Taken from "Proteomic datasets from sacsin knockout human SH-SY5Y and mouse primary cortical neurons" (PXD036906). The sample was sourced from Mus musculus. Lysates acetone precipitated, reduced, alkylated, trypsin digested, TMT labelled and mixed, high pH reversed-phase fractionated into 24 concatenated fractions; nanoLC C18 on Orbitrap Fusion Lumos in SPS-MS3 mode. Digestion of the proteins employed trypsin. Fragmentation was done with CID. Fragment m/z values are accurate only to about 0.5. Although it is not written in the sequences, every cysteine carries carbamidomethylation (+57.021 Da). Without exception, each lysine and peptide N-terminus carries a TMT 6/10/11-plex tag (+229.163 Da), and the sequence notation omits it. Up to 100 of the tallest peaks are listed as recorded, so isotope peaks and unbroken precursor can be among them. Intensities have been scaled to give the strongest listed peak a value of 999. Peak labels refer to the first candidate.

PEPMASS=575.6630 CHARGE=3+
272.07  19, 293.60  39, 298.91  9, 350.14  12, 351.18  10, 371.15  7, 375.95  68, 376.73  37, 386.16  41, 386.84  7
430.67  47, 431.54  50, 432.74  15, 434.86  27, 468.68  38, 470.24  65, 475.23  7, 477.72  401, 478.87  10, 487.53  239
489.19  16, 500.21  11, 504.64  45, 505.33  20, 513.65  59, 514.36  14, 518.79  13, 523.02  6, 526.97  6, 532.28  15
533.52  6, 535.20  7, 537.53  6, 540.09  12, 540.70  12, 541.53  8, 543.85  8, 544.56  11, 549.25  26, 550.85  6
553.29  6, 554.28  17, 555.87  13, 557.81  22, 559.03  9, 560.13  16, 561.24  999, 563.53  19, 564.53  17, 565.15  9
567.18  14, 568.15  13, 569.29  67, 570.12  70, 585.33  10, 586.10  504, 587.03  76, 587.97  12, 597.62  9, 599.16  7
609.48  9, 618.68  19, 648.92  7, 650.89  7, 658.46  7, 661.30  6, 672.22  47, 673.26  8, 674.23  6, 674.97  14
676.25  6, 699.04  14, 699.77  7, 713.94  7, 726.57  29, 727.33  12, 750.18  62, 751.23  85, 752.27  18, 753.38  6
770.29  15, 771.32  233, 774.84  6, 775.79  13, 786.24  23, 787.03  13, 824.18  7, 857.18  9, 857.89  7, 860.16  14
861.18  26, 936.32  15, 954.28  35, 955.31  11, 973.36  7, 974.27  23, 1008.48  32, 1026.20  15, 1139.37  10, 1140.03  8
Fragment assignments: 586.10 y5 | 293.60 y5^2+ | 786.24 y7 +SI | 954.28 y9 +PA | 477.72 y9^2+ | 672.22 b4 | 771.32 b5 +V | 470.24 b7^2+ +PA | 513.65 b8^2+ +S | 468.68 y9-H2O^2+ | 1008.48 b8-H2O | 504.64 b8-H2O^2+ | 561.24 b9-H2O^2+ | 587.03 y5 M+1 | 673.26 b4 M+1 | 955.31 y9 M+1
Best match: ELAEVPASIPVNTR
Reliability: 0.90
Monoisotopic mass: 1723.9671 Da | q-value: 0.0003 | Residues the ladder does not order: E1-E4, P6-A7, P10-R14